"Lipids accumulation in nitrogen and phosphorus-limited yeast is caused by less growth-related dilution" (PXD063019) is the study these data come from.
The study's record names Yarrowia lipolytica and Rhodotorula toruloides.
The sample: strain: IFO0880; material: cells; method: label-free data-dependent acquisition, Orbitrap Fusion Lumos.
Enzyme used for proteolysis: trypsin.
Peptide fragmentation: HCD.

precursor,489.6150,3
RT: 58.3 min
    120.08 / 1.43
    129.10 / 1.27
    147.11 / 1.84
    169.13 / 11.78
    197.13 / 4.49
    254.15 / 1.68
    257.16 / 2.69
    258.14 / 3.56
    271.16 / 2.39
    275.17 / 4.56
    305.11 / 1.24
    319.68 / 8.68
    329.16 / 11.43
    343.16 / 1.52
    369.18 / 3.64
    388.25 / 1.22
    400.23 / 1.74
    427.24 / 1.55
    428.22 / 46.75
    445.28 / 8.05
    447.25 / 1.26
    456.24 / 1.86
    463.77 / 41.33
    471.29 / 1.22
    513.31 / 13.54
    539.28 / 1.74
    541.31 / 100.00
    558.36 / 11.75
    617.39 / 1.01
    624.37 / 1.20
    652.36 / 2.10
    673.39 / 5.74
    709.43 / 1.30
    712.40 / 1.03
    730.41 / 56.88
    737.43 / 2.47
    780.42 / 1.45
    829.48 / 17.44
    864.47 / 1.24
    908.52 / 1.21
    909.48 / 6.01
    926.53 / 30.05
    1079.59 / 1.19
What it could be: {"RGDVLPVGDLGIQK": "confident, 99%"}
Modified residues: none; Formula: C64H111N19O20; Calculated monoisotopic mass: 1465.8253 Da; Bond coverage: 11 of 13; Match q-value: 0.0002; Measured neutral mass: 1465.823 Da
Peaks accounted for:
b5 541.31
y7 730.41
b4 428.22
y9++ 463.77
y9 926.53
y8 829.48
a5 513.31
int PV-CO 169.13
y5 558.36
b3 329.16
b6++ 319.68
y4 445.28
b9 909.48
y6 673.39
y2 275.17
int PV 197.13
int PVGD 369.18
y2-NH3 258.14
y2-H2O 257.16
b7 737.43
b5++ 271.16
y1 147.11
a4 400.23
int PVGDLG 539.28
int PVG 254.15
int GDLG 343.16
a7 709.43
y1-H2O 129.10
y3 388.25
y9-H2O 908.52
b11 1079.59
y7-H2O 712.40